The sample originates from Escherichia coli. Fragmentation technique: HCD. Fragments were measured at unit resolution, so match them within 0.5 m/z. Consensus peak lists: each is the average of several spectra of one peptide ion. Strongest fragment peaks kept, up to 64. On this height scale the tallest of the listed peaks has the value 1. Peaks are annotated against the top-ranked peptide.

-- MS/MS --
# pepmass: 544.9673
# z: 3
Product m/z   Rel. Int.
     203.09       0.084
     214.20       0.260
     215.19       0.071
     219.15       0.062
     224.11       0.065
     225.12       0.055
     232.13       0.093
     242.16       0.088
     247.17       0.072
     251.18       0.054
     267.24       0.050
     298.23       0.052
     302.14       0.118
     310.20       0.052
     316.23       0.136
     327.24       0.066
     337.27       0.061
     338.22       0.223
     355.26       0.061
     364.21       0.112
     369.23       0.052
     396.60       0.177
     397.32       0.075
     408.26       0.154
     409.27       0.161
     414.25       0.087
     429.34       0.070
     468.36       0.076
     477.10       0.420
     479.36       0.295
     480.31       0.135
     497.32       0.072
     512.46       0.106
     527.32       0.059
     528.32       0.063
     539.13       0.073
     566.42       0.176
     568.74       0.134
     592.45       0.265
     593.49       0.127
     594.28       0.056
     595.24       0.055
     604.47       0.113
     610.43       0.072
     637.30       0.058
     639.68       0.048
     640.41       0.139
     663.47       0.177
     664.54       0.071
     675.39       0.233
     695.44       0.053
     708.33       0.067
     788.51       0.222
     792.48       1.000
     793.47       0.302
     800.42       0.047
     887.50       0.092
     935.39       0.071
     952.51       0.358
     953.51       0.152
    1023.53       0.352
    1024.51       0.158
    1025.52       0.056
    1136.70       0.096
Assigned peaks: a2 at 214.20, b2-H2O at 224.11, b2 at 242.16, y2 at 310.20, a3 at 327.24, b3-H2O at 337.27, b3-NH3 at 338.22, b3 at 355.26, b4-H2O at 408.26, b4-NH3 at 409.27, y3 at 429.34, y7++ at 477.10, b5-H2O at 479.36, b5 at 497.32, y8++ at 512.46, parent-H2O+++ at 539.13, y4 at 566.42, y9++ at 568.74, b6-H2O at 592.45, b6-H2O 13C at 593.49, y10++ at 604.47, b6 at 610.43, b7-H2O at 663.47, b7-H2O 13C at 664.54, y5 at 695.44, y6 at 792.48, y6 13C at 793.47, y7 at 952.51, y7 13C at 953.51, y8 at 1023.53, y8 13C at 1024.51, y9 at 1136.70
Interpretation: QLLAALAC[Carbamidomethyl]PEHL[Label:13C(6)]YK, probability 0.99
Molecular formula: C68[13C]6H119N19O20S
Explained intensity: 67%
Bond coverage: 11 of 13
Taxon: Escherichia coli
Order taken from the database: Q1-L2, Y13-K14